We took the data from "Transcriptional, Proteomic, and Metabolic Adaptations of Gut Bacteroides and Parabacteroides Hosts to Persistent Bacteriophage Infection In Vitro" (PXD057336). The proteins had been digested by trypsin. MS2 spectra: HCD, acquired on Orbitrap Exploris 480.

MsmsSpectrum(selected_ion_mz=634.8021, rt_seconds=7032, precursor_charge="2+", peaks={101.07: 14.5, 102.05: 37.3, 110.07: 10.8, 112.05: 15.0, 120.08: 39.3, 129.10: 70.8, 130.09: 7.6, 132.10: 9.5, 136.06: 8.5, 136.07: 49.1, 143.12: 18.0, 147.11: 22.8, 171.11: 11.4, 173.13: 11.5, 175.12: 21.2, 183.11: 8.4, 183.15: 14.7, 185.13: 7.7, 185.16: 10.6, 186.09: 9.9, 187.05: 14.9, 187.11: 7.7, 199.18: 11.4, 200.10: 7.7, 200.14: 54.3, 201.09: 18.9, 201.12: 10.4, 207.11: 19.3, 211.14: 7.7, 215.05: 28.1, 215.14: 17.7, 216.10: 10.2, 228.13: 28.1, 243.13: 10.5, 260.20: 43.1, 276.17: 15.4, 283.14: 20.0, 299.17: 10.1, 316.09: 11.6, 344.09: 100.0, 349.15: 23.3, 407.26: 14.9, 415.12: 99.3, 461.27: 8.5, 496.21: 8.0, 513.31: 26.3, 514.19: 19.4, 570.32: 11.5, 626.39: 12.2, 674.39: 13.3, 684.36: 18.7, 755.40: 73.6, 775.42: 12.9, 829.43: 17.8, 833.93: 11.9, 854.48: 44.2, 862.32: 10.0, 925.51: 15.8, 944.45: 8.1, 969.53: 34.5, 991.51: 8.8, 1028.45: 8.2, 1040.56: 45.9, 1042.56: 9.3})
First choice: C[+39.9949]AEAVANYFKL (prob. 0.75)
Neutral mass: 1267.590 Da
Annotation: 344.09 is b3, 415.12 is b4, 755.40 is y6, 136.07 is imm. Y, 854.48 is y7, 260.20 is y2, 120.08 is imm. F, 102.05 is imm. E, 215.05 is b2, 349.15 is int. ANY, 514.19 is b5, 201.09 is int. AE, 684.36 is y5, 143.12 is int. AV-28, 925.51 is y8, 276.17 is int. FK, 187.05 is a2, 407.26 is y3, 316.09 is a3, 570.32 is y4, 171.11 is int. AV, 862.32 is b8, 186.09 is int. AN, 132.10 is y1, 496.21 is int. ANYF